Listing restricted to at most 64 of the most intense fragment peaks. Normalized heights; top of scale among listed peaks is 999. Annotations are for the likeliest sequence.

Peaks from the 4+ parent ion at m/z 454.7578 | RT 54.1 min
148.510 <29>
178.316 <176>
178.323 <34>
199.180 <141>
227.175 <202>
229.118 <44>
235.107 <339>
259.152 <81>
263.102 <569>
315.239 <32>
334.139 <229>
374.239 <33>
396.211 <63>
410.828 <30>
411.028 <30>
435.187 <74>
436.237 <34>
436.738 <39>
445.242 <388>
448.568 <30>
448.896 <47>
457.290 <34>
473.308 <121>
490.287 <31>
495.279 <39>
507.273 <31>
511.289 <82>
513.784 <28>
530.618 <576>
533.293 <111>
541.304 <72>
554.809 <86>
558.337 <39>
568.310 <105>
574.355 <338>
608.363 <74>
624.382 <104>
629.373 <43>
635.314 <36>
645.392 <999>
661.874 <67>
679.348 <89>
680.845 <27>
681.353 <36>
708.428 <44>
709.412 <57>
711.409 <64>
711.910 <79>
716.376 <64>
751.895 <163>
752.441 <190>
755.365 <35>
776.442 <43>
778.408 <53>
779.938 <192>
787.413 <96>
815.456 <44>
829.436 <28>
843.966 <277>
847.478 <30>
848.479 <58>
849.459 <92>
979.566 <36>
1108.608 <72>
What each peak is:
- 199.180: a2
- 227.175: b2
- 259.152: z3
- 315.239: c3
- 396.211: z4
- 490.287: c9²⁺
- 495.279: z5
- 530.618: y15³⁺
- 533.293: z10²⁺
- 541.304: y10²⁺
- 554.809: c10²⁺
- 568.310: y16³⁺
- 608.363: z6
- 624.382: y6
- 661.874: c12²⁺
- 709.412: z7
- 711.409: c13²⁺
- 711.910: c13²⁺ 13C
- 716.376: z13²⁺
- 751.895: z14²⁺
- 752.441: c7
- 779.938: c14²⁺
- 787.413: z15²⁺
- 815.456: c15²⁺
- 843.966: c16²⁺
- 849.459: b8
- 979.566: c9
- 1108.608: c10
ID: IIAATHQNLETLVHAGK, 99%
Mods: none; Theoretical neutral mass: 1815.0003 Da; Error: +1.0 ppm; Observed mass: 1815.002 Da; Order not fixed by the main ion series: T5-Q7

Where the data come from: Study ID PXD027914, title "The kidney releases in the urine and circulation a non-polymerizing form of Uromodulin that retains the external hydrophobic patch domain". Sample details: organism: Homo sapiens; method: Orbitrap Fusion Lumos, trypsin digest, EThcD. Digestion: trypsin. MS/MS fragmentation: EThcD.